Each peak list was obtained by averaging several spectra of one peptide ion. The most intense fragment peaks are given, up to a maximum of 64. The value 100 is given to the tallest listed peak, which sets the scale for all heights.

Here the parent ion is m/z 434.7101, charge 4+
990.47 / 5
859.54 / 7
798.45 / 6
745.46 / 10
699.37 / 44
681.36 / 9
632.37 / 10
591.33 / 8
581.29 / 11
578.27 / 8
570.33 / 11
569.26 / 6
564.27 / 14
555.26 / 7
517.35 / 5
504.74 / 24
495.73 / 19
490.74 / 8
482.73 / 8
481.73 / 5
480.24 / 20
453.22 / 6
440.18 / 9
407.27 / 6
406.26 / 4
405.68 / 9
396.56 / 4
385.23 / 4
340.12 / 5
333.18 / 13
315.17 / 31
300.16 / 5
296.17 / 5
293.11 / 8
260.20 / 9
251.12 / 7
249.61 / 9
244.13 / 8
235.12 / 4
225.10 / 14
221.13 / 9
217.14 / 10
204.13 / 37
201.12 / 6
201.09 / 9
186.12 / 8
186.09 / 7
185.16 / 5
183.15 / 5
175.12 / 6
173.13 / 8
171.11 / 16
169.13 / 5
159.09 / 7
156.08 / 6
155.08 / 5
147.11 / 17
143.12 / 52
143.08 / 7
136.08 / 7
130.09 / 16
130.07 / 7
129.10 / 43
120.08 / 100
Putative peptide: HSDWQRPTFTFEGK (high, 99%)
PTMs: none; Explained intensity: 48%; Cleavages seen: 9 of 13; Order not fixed by the main ion series: H1-S2, W4-R6, P7-T8
Identified fragments: 147.11 is y1+; 204.13 is y2+; 333.18 is y3+; 480.24 is y4+; 581.29 is y5+; 225.10 is b2+; 340.12 is b3+; 405.68 is b6++; 504.74 is b8++; 578.27 is b9++; 129.10 is y1-H2O+; 130.09 is y1-NH3+; 186.12 is y2-H2O+; 315.17 is y3-H2O+; 495.73 is b8-H2O++; 569.26 is b9-H2O++; 120.08 is immonium F; 159.09 is immonium W

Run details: Sample source (organism): Escherichia coli. Fragmentation technique: HCD.